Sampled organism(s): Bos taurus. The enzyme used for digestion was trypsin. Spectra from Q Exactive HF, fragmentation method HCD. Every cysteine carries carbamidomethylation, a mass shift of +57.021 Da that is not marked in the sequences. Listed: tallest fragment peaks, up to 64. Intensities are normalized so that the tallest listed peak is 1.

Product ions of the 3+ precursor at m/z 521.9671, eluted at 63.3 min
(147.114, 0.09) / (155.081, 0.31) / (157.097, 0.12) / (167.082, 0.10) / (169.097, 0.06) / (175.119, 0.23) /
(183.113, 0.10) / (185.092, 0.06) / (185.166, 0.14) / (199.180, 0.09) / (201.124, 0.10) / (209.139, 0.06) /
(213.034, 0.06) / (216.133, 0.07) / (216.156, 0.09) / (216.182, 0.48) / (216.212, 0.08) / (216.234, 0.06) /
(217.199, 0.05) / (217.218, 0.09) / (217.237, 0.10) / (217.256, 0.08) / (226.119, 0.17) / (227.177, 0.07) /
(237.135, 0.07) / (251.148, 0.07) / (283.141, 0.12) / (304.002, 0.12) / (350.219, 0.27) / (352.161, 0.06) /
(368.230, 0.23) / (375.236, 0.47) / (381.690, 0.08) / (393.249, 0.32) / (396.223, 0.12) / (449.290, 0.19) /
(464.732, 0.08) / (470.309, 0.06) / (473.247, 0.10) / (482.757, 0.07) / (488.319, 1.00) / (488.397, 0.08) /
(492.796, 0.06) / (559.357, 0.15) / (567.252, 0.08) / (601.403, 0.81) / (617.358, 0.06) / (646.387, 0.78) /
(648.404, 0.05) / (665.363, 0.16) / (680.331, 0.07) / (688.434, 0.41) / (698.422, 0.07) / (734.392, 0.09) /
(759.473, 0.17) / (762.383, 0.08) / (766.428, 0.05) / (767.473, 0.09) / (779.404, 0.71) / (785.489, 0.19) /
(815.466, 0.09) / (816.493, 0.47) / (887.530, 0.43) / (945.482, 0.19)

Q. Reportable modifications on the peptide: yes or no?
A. None.

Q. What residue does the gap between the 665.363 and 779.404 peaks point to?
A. The two peaks differ by 114.041; this matches asparagine (N), residue mass 114.043.

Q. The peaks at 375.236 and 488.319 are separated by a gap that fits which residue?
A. Observed difference: 113.083. Matching residue: leucine or isoleucine (L/I). Residue mass: 113.084.

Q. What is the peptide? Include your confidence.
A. VLHVSENPSLLTVR, 99%

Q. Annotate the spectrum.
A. int. PS-28 = 157.10 | int. PS-18 = 167.08 | y1 = 175.12 | int. SL-18 = 183.11 | int. PS = 185.09 | a2 = 185.17 | int. LL-28 = 199.18 | int. SL = 201.12 | int. HV-28 = 209.14 | int. LL = 227.18 | int. HV = 237.14 | int. LH = 251.15 | b3 = 350.22 | y3 = 375.24 | b7-17^2 = 381.69 | y7^2 = 393.25 | b4 = 449.29 | y4-18 = 470.31 | b9-18^2 = 473.25 | y4 = 488.32 | y5 = 601.40 | b6 = 665.36 | y6 = 688.43 | b7-17 = 762.38 | y7-18 = 767.47 | b7 = 779.40 | y7 = 785.49 | b9-18 = 945.48
Looks chimeric with: GPAGLSSALLR, 2+, precursor 521.31. Ions: b2 = 155.08 | b3 = 226.12 | b4 = 283.14 | b5 = 396.22 | y5 = 559.36 | y6 = 646.39 | y7 = 759.47 | y8 = 816.49 | y9 = 887.53